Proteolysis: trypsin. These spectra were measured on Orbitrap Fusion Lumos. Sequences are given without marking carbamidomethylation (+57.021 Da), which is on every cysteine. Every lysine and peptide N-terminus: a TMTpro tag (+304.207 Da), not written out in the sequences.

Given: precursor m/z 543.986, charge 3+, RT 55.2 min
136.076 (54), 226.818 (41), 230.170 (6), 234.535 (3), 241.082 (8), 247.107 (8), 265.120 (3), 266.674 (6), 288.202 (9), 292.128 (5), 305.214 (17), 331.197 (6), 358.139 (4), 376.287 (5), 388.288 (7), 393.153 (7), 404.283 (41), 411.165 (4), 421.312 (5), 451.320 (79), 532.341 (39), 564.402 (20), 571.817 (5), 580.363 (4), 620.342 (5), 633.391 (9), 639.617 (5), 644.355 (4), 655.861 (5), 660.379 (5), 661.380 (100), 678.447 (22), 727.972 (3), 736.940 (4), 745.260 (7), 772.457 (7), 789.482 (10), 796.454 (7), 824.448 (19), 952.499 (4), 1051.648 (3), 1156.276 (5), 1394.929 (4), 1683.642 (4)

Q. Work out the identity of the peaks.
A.
  451.320 y(1)
  564.402 y(2)
  678.447 y(3)
  404.283 b(1)
  532.341 b(2)
  661.380 b(3)
  824.448 b(4)
  952.499 b(5)
  789.482 y(4)-17
  644.355 b(3)-17
  376.287 a(1)
  633.391 a(3)
  796.454 a(4)
  292.128 internal-YQ
  136.076 imm. Y
  305.214 cleaved tag

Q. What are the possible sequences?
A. VQEYQNLK
Estimated probability: 99%

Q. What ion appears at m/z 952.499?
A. m/z 952.499 = b(5); the first 5 residues (VQEYQ), charge 1+.

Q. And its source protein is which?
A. DUF333 domain-containing protein (Bd3473, Q6MHR7), residues 34 to 41.

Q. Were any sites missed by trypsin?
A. There are none.